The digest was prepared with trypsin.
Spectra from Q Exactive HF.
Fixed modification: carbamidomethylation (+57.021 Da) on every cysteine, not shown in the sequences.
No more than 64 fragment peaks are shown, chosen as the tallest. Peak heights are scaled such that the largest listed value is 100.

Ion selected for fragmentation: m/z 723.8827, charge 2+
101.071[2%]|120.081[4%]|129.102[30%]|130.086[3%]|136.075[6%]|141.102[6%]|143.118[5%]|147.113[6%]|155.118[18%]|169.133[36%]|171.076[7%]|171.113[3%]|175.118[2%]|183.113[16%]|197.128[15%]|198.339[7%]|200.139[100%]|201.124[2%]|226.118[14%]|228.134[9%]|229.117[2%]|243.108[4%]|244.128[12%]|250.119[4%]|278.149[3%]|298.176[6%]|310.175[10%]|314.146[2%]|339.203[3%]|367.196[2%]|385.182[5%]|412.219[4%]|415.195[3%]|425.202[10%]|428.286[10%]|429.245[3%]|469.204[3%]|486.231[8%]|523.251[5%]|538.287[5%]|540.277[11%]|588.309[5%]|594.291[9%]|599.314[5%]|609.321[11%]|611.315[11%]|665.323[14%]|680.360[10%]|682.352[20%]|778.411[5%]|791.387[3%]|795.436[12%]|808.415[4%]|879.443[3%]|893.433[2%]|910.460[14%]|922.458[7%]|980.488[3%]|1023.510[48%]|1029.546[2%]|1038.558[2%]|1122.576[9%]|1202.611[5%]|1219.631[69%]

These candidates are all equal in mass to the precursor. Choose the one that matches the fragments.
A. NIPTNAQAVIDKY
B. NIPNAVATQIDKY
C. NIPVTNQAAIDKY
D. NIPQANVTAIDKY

Candidate C: NIPVTNQAAIDKY. How many b and y ions match? 8 for A, 7 for B, 11 for C and 7 for D.

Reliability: secure, 99%
What each peak is: 101.07 [Imm-Q], 136.08 [Imm-Y], 169.13 [internal PV-CO], 183.11 [internal VT-H2O], 197.13 [internal PV], 200.14 [a2], 201.12 [internal VT], 228.13 [b2], 229.12 [internal ID], 243.11 [internal NQ], 244.13 [internal DK], 298.18 [internal PVT], 310.18 [y2], 314.15 [internal NQA], 385.18 [internal NQAA], 412.22 [internal PVTN], 415.20 [internal TNQA], 425.20 [y3], 538.29 [y4], 540.28 [internal PVTNQ], 609.32 [y5], 611.32 [internal PVTNQA], 680.36 [y6], 791.39 [y7-NH3], 808.42 [y7], 922.46 [y8], 1023.51 [y9], 1122.58 [y10], 1202.61 [y11-NH3], 1219.63 [y11]